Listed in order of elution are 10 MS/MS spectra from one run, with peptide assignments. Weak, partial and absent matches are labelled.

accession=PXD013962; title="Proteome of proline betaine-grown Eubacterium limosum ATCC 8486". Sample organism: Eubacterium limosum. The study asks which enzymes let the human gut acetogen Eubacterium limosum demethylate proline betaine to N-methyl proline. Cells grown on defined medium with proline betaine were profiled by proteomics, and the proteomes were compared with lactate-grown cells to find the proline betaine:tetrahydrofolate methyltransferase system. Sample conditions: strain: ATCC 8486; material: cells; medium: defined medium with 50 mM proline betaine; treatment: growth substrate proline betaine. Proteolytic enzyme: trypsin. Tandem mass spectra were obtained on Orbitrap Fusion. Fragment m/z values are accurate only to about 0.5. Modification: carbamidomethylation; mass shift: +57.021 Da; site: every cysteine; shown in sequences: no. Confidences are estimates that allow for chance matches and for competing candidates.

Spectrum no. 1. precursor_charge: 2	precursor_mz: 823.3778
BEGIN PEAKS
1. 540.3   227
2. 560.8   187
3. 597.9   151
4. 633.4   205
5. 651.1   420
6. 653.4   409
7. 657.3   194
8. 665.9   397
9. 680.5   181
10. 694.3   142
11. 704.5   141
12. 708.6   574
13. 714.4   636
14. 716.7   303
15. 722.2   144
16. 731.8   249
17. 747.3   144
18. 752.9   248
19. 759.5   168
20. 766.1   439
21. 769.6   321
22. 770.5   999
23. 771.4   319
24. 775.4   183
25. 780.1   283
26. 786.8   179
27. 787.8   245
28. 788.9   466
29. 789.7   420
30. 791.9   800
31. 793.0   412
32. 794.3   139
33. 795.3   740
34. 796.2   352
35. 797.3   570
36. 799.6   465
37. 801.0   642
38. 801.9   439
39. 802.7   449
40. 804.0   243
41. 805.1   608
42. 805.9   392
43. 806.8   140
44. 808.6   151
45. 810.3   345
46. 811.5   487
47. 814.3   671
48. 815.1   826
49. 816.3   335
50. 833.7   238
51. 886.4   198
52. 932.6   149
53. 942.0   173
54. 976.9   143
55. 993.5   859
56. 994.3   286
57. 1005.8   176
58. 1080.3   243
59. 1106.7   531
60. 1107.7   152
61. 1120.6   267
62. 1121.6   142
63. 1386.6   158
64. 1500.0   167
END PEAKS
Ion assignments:
633.4 y6
704.5 y7 +A
833.7 y8 +E
993.5 y9 +C
1106.7 y10 +I
651.1 y12^2+ +GH
708.6 y13^2+ +N[+0.9840]
540.3 b5
653.4 b6 +I
1386.6 b13
814.3 parent-H2O^2+
994.3 y9 iso1
1107.7 y10 iso1
Assignment: TEN[+0.9840]GHICEATNSAIK
Certainty: 95%
Bonds covered: 8 of 14
Taxon: Eubacterium limosum
Order not shown by the fragments: T1-E2, G4-H5, T10-A13, I14-K15

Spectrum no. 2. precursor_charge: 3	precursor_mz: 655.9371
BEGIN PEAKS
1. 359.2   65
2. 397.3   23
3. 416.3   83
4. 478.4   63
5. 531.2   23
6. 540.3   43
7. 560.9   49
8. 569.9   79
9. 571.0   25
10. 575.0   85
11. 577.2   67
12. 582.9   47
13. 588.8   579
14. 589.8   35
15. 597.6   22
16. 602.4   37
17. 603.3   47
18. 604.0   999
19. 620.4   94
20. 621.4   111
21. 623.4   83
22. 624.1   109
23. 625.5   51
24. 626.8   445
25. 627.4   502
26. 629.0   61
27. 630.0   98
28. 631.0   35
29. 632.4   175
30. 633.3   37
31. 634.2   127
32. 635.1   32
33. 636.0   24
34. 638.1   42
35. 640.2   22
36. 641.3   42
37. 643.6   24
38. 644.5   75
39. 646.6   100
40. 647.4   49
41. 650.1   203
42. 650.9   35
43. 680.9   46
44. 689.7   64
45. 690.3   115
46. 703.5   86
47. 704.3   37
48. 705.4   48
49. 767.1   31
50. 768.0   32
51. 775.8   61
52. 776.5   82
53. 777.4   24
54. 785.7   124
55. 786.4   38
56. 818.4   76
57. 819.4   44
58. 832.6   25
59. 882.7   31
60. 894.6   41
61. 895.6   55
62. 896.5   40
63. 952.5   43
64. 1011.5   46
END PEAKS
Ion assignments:
416.3 y3 +IKR
531.2 y4 +D
703.5 y6 +N[+0.9840]G
818.4 y7 +D
478.4 y8^2+ +H
625.5 y10^2+ +FF
705.4 y11^2+ +C
785.7 y12^2+ +C
588.8 y14^3+ +GH
627.4 y15^3+ +D
397.3 b4
1011.5 b8
575.0 b9^2+ +H
632.4 b10^2+ +D
623.4 b10-H2O^2+
650.1 parent-H2O^3+
704.3 y6 iso1
819.4 y7 iso1
Assignment: SDGHCCFFHDN[+0.9840]GDIKR
Certainty: 98%
Bonds covered: 10 of 15
Order not shown by the fragments: G3-H4, N11-G12, I14-R16

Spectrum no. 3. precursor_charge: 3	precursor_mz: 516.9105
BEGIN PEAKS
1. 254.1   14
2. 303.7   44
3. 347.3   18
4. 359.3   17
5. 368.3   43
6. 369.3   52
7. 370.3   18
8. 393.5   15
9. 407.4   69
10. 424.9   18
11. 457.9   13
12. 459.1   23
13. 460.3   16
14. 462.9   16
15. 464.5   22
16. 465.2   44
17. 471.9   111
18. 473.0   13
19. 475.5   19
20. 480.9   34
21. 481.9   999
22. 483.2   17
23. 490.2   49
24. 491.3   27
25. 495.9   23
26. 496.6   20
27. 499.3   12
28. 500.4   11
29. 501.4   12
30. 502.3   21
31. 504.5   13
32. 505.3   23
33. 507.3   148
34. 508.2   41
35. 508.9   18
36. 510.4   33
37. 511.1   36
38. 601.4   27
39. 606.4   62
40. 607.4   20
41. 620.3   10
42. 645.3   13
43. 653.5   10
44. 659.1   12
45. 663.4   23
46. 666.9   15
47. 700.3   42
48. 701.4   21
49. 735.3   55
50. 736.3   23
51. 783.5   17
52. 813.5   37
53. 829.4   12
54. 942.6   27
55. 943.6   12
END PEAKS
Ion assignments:
507.3 y4
606.4 y5 +V
303.7 y5^2+
735.3 y6 +E
700.3 b6
813.5 b7 +I
407.4 b7^2+
942.6 b8 +E
471.9 b8^2+
508.2 y4 iso1
607.4 y5 iso1
701.4 b6 iso1
736.3 y6 iso1
943.6 b8 iso1
Assignment: LRDDEAIEVCDGR with an M+1 precursor
Certainty: 99%
Bonds covered: 4 of 12
Order not shown by the fragments: L1-A6, C10-R13

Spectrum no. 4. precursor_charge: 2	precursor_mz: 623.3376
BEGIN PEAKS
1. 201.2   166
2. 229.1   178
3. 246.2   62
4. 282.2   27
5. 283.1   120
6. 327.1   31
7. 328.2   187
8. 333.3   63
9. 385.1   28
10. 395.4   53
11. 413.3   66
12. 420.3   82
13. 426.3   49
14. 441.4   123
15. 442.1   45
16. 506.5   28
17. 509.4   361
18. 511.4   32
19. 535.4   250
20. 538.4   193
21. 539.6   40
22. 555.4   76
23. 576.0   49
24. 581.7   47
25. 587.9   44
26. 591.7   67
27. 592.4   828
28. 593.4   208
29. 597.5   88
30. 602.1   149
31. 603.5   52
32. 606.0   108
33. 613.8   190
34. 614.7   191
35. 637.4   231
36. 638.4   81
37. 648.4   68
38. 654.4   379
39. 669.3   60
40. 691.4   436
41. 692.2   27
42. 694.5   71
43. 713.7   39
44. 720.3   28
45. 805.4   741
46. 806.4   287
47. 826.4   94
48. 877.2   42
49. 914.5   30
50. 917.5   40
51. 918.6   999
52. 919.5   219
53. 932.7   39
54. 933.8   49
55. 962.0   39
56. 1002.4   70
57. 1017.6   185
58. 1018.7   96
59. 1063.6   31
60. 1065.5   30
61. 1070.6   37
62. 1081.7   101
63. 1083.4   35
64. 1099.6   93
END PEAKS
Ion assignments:
246.2 y2 +VK
333.3 y3 +S
420.3 y4 +S
535.4 y5 +D
592.4 y6 +G
691.4 y7 +V
805.4 y8 +N
918.6 y9 +L
1017.6 y10 +V
509.4 y10^2+
229.1 b2 +N[+0.9840]L
328.2 b3 +V
441.4 b4 +L
555.4 b5 +N
654.4 b6 +V
826.4 b8 +GD
1099.6 b11 +SSV
538.4 b5-NH3
637.4 b6-NH3
694.5 b7-NH3
1081.7 b11-H2O
201.2 a2
413.3 a4
593.4 y6 iso1
638.4 b6-NH3 iso1
692.2 y7 iso1
806.4 y8 iso1
919.5 y9 iso1
1018.7 y10 iso1
Assignment: N[+0.9840]LVLNVGDSSVK
Certainty: 98%
Bonds covered: 10 of 11
Order not shown by the fragments: N1-L2

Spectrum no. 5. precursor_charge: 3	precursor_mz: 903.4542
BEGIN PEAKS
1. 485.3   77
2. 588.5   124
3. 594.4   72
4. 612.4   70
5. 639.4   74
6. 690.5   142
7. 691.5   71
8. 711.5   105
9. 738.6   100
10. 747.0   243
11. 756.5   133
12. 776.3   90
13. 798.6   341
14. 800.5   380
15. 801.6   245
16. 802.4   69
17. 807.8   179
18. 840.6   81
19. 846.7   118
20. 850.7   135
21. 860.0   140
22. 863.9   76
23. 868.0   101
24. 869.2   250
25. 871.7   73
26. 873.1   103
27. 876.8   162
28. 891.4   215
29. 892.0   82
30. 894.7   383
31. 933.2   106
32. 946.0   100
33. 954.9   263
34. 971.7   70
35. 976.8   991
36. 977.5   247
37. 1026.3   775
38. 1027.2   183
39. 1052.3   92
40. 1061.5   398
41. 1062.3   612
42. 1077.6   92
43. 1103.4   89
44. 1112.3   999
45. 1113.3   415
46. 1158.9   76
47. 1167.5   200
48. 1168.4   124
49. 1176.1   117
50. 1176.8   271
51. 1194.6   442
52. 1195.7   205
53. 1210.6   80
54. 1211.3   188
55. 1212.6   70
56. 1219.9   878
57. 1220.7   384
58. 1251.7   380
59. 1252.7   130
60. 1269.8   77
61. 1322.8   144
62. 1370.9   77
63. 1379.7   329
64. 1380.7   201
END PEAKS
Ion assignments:
588.5 y5
800.5 y7 +PD
776.3 y13^2+
976.8 y16^2+ +SQW
1026.3 y17^2+ +V
1062.3 y18^2+ +A
1112.3 y19^2+ +T
1176.8 y20^2+ +Q
1219.9 y21^2+ +S
1269.8 y22^2+ +V
485.3 b5
756.5 b8 +TAV
971.7 b10 +SQ
954.9 b17^2+
639.4 b7-H2O
946.0 b17-H2O^2+
801.6 y7 iso1
Assignment: LGVSQTAVSQWETDKN[+0.9840]YPDINTIK
Certainty: 45%
Also possible: LGVSQTAVSQWETDKNYPDINTIK with an M+1 precursor, 30%; LGVSQTAVSQ[+0.9840]WETDKNYPDINTIK, 20%
Taxon: Eubacterium limosum

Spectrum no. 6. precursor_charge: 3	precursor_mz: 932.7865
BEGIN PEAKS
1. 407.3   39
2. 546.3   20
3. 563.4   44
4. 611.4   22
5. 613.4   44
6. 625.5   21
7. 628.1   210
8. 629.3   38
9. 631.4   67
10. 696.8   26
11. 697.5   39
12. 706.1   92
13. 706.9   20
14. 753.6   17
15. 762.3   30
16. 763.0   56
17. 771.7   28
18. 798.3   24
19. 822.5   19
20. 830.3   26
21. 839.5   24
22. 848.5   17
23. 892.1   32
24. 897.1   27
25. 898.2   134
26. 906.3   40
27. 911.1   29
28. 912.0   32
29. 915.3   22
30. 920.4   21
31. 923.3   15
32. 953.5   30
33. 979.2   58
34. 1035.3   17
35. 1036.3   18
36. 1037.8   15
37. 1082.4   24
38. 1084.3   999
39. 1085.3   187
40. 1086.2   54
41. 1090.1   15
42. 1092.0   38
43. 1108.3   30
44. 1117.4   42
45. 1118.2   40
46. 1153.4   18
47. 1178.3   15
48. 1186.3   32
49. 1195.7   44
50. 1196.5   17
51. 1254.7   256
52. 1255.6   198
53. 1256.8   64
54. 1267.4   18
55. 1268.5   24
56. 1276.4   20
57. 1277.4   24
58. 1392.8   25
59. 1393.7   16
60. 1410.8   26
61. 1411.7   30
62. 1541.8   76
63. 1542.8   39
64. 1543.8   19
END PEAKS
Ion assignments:
407.3 y3 +YPK
625.5 y5 +SM
1254.7 y11
628.1 y11^2+
979.2 y17^2+
563.4 b5
839.5 b7 +YI
1195.7 b10 +NEI
1410.8 b12 +NT
706.1 b12^2+
1541.8 b13 +M
546.3 b5-NH3
1196.5 b10 iso1
1255.6 y11 iso1
1542.8 b13 iso1
Assignment: ATYNIYINEINTMPGFTNISMYPK with an M+1 precursor
Certainty: 90%
Bonds covered: 7 of 23
Taxon: Eubacterium limosum
Order not shown by the fragments: A1-I5, Y6-I7, N8-I10, N11-T12, P14-I19, S20-M21, Y22-K24

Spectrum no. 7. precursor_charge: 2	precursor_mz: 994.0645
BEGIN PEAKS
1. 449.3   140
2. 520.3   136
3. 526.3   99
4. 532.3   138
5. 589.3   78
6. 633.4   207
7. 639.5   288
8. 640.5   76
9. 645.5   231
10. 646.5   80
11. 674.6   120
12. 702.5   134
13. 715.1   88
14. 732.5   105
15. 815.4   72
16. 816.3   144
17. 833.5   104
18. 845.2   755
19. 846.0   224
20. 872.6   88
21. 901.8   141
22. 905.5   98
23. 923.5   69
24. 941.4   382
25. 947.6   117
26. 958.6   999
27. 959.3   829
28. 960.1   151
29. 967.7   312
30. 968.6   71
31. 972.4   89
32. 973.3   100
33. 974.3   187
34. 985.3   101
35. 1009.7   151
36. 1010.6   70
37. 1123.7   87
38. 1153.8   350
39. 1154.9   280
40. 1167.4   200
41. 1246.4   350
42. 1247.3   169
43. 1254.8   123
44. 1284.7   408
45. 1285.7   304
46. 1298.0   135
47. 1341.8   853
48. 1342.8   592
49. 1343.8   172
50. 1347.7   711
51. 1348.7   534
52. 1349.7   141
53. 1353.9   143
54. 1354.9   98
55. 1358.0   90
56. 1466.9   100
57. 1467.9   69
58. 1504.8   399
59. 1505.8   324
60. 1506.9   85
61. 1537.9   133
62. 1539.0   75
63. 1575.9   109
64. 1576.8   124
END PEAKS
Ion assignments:
449.3 y4
520.3 y5 +A
633.4 y6 +L
732.5 y7 +V
1284.7 y12
1341.8 y13 +G
1504.8 y14 +Y
1575.9 y15 +A
845.2 y16^2+ +L
901.8 y17^2+ +L
645.5 b6
702.5 b7 +G
1254.8 b12
1353.9 b13 +V
1466.9 b14 +L
1537.9 b15 +A
1123.7 b11-H2O
674.6 a7
646.5 b6 iso1
1285.7 y12 iso1
1342.8 y13 iso1
1354.9 b13 iso1
1467.9 b14 iso1
1505.8 y14 iso1
1539.0 b15 iso1
Assignment: IALLAYGPDQVIVLAGMNK with an M+1 precursor
Certainty: 90%
Bonds covered: 10 of 18
Order not shown by the fragments: I1-A2, P8-I12, G16-K19

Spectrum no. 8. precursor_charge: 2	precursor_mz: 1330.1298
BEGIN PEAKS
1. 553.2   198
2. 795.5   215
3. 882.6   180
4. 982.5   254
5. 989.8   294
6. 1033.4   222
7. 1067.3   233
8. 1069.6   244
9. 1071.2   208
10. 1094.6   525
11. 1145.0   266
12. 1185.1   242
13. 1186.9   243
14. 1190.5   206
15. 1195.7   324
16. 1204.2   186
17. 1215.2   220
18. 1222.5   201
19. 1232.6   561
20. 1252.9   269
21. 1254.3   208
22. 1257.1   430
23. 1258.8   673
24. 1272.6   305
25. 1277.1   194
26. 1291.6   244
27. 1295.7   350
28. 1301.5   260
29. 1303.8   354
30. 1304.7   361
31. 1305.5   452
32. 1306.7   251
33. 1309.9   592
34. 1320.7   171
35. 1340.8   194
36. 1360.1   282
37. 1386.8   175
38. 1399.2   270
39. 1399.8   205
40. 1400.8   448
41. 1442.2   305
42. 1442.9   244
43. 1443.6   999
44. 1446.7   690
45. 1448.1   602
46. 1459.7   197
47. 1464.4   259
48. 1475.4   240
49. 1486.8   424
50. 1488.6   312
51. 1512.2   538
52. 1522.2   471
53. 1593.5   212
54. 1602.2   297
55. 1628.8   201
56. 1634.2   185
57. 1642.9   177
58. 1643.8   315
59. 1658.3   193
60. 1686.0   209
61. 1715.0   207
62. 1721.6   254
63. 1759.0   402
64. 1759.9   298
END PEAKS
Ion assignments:
553.2 y4
795.5 y6 +EL
1094.6 y9 +LDA
1442.9 y12 +GQY
1642.9 y14 +TV
1272.6 b13
1400.8 b14 +Q
882.6 b9-H2O
Assignment: AIEDEGSVVDTVGQYLDAELENYK with an M+2 precursor
Certainty: 55%
Also possible: AIEDEGSVVDTVGQYLDAELEN[+0.9840]YK with an M+1 precursor, 5%
The 1 Da shift has two readings: isotope or deamidation.

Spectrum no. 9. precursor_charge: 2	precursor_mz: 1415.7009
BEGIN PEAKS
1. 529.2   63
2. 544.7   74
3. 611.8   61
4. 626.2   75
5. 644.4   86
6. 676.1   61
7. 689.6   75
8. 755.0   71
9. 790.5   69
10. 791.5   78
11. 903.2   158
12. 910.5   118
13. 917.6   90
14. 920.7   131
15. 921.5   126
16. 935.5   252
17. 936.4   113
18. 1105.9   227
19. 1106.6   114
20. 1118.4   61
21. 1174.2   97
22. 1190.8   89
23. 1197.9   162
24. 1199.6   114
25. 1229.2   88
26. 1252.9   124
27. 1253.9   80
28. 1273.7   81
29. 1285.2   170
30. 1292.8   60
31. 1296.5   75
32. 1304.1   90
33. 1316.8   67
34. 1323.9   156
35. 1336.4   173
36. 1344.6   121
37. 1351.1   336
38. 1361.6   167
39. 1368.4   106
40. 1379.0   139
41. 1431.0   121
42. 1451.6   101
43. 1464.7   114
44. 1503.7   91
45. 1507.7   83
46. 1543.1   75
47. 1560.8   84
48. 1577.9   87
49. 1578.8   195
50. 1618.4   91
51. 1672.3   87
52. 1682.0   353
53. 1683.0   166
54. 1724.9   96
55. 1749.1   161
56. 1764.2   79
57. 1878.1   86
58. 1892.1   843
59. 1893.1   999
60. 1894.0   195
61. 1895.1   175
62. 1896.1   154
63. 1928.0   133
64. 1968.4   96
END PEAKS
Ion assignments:
935.5 y8
1105.9 y10 +GL
1252.9 y11 +F
1323.9 y12 +A
1682.0 y15 +GWD
1892.1 y17 +PI
791.5 b7
1577.9 b14
1724.9 b15 +F
917.6 y8-H2O
920.7 b8-H2O
921.5 b8-NH3
1560.8 b14-NH3
1764.2 b16-H2O
1878.1 b17-NH3
910.5 a8
936.4 y8 iso1
1253.9 y11 iso1
1683.0 y15 iso1
1893.1 y17 iso1
Assignment: MEGFNVLFPIGWDAFGLPTENYAIK with an M+1 precursor
Certainty: 90%
Bonds covered: 7 of 24
Taxon: Eubacterium limosum
Order not shown by the fragments: M1-L7, P9-I10, G11-D13, G16-L17, P18-K25

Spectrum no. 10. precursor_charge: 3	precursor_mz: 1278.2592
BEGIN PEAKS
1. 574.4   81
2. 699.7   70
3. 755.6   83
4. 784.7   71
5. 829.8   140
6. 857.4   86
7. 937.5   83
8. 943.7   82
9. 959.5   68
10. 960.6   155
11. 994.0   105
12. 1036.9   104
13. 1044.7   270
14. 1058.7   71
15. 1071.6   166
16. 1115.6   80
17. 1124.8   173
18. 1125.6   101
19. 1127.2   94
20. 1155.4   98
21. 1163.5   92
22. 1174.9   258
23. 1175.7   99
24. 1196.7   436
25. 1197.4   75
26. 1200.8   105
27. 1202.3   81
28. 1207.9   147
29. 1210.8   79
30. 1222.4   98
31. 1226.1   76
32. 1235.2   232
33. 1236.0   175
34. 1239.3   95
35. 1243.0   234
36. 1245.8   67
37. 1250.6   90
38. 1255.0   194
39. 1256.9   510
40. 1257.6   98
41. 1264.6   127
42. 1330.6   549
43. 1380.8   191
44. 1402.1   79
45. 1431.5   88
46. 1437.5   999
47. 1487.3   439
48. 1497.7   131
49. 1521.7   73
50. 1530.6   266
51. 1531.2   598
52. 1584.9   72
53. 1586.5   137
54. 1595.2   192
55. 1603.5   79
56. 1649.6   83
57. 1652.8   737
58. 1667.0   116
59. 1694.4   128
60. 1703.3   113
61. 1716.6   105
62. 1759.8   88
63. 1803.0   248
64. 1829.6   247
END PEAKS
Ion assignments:
1256.9 y21^2+
1330.6 y22^2+ +F
1530.6 y26^2+
1595.2 y27^2+ +E
1652.8 y28^2+ +D
1703.3 y29^2+ +T
1759.8 y30^2+ +L
1584.9 b14
1124.8 b19^2+
1521.7 y26-H2O^2+
1694.4 y29-H2O^2+
1196.7 y31-H2O^3+
1155.4 b11-H2O
1115.6 b19-H2O^2+
1437.5 b25^2+ or y24^2+
1487.3 y25^2+ or b26^2+
Assignment: LNSLTDESVDVFYTCTLCQ[+0.9840]SFAPSHVCVVTPER
Certainty: 80%